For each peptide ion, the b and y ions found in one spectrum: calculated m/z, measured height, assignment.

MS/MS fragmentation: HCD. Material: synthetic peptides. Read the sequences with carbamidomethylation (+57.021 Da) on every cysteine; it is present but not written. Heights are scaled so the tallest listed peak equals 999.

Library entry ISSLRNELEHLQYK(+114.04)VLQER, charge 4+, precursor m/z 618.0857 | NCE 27
786.084 : 999 = y18(3+)
757.073 : 370 = y17(3+)
545.304 : 300 = y4
644.373 : 200 = y5
432.220 : 140 = y3
590.309 : 110 = b10(2+)
710.881 : 110 = b12(2+)
609.323 : 100 = b14(3+)
792.412 : 100 = b13(2+)
201.123 : 90 = b2
913.481 : 90 = b14(2+)
304.162 : 40 = y2
642.346 : 40 = b15(3+)
646.852 : 40 = b11(2+)
778.913 : 40 = y11(2+)
963.016 : 40 = b15(2+)
175.119 : 30 = y1
714.391 : 30 = y10(2+)
728.062 : 30 = y16(3+)
800.426 : 30 = b7
273.156 : 20 = y4(2+)
443.759 : 20 = y6(2+)
525.291 : 20 = y7(2+)
589.320 : 20 = y8(2+)
600.320 : 20 = y13(3+)
645.862 : 20 = y9(2+)
671.383 : 20 = b6
680.041 : 20 = b16(3+)
835.455 : 20 = y12(2+)
886.510 : 20 = y6
1042.553 : 20 = b9
1049.574 : 20 = y7
1177.632 : 20 = y8

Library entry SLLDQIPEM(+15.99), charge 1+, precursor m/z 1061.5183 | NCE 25
392.149 : 999 = y3
670.377 : 290 = b6
557.293 : 150 = b5
505.233 : 80 = y4
429.234 : 30 = b4
166.053 : 20 = y1
314.207 : 20 = b3
295.096 : 10 = y2
633.291 : 10 = y5

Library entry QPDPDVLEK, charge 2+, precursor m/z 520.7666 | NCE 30
700.388 : 999 = y6
350.697 : 599 = y6(2+)
147.113 : 539 = y1
389.239 : 529 = y3
815.415 : 480 = y7
276.155 : 380 = y2
488.308 : 270 = y4
603.335 : 220 = y5
408.211 : 160 = y7(2+)
456.737 : 110 = y8(2+)
894.420 : 70 = b8
226.119 : 20 = b2
912.467 : 20 = y8

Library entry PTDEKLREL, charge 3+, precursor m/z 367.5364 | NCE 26
502.275 : 999 = y8(2+)
530.330 : 809 = y4
314.135 : 549 = b3
417.246 : 440 = y3
394.237 : 420 = y6(2+)
132.102 : 370 = y1
451.751 : 250 = y7(2+)
658.425 : 150 = y5
329.716 : 140 = y5(2+)
787.467 : 110 = y6
443.177 : 80 = b4
199.108 : 70 = b2
265.668 : 30 = y4(2+)
571.272 : 30 = b5
902.494 : 30 = y7
286.140 : 20 = b5(2+)
342.682 : 20 = b6(2+)

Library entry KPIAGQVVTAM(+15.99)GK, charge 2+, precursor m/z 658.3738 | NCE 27
594.326 : 999 = y12(2+)
977.508 : 444 = y10
906.471 : 305 = y9
1187.645 : 305 = y12
410.276 : 291 = b4
204.134 : 278 = y2
339.239 : 278 = b3
226.155 : 264 = b2
523.254 : 264 = y5
622.323 : 250 = y6
1090.593 : 236 = y11
351.170 : 194 = y3
793.493 : 166 = b8
694.425 : 153 = b7
422.207 : 139 = y4
721.391 : 139 = y7
965.578 : 125 = b10
595.356 : 97 = b6
1112.613 : 97 = b11
147.113 : 83 = y1
849.450 : 69 = y8
894.541 : 69 = b9
467.298 : 55 = b5
585.321 : 42 = b12(2+)
1169.635 : 42 = b12
483.293 : 28 = b10(2+)
545.800 : 28 = y11(2+)
556.810 : 28 = b11(2+)
447.774 : 14 = b9(2+)

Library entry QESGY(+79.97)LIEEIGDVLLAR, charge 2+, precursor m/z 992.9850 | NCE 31
1114.610 : 999 = y10
743.441 : 679 = y7
1227.694 : 599 = y11
985.568 : 460 = y9
856.525 : 410 = y8
1340.778 : 390 = y12
571.393 : 330 = y5
472.324 : 170 = y4
359.240 : 140 = y3
246.156 : 130 = y2
258.108 : 130 = b2
175.119 : 120 = y1
1727.862 : 100 = y15
645.192 : 90 = b5
758.276 : 90 = b6
1640.829 : 80 = y14
686.420 : 70 = y6
345.140 : 60 = b3
871.360 : 30 = b7
1583.808 : 30 = y13
402.162 : 20 = b4
1000.402 : 20 = b8
1129.445 : 20 = b9

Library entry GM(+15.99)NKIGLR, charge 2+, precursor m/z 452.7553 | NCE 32
458.309 : 999 = y4
345.224 : 789 = y3
700.446 : 689 = y6
586.404 : 360 = y5
175.119 : 240 = y1
350.727 : 240 = y6(2+)
205.064 : 200 = b2
424.245 : 110 = y7(2+)
560.286 : 60 = b5
293.705 : 50 = y5(2+)
319.107 : 50 = b3
288.203 : 40 = y2
447.202 : 30 = b4
309.157 : 20 = b6(2+)